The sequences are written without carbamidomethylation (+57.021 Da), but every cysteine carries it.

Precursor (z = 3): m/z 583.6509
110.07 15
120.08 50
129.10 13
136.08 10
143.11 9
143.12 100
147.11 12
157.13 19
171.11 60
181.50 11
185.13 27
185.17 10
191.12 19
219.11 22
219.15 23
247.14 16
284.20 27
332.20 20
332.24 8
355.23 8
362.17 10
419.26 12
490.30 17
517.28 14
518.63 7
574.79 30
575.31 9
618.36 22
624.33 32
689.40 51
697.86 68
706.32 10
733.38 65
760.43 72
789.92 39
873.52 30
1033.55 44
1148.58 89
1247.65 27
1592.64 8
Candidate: AVLAFVDCLAAQASGKK
Match confidence: 99%
Other possibilities: none found
Monoisotopic mass: 1747.9291 Da | Protein: RNA cytidine acetyltransferase (TGME49_218610, S8EUM7) | Protein's organism: Toxoplasma gondii | Observed mass: 1747.931 Da | Order not shown by the fragments: A1-V2, S14-K16
Identified fragments: F immonium 120.08 | y1-18 129.10 | a2 143.12 | y1 147.11 | int. LA-28 157.13 | b2 171.11 | int. LA 185.13 | int. AF-28 191.12 | int. AF 219.11 | int. FV-28 219.15 | int. FV 247.14 | b3 284.20 | int. LAF 332.20 | b4 355.23 | int. FVD 362.17 | y4 419.26 | y5 490.30 | y10^2+ 517.28 | y11^2+ 574.79 | y6 618.36 | y12^2+ 624.33 | y7 689.40 | y13^2+ 697.86 | y14^2+ 733.38 | y8 760.43 | y15^2+ 789.92 | y9 873.52 | y10 1033.55 | y11 1148.58 | y12 1247.65

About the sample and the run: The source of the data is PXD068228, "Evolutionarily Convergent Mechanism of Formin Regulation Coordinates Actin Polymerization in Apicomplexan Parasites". Sample: Toxoplasma gondii ME49. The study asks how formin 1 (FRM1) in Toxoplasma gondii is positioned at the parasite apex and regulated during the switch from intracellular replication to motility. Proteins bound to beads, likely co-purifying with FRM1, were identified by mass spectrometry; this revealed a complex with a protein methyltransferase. The sample: strain: ME49; extract: in-gel tryptic digest. Digestion of the proteins employed trypsin. Instrument of acquisition: Orbitrap Eclipse.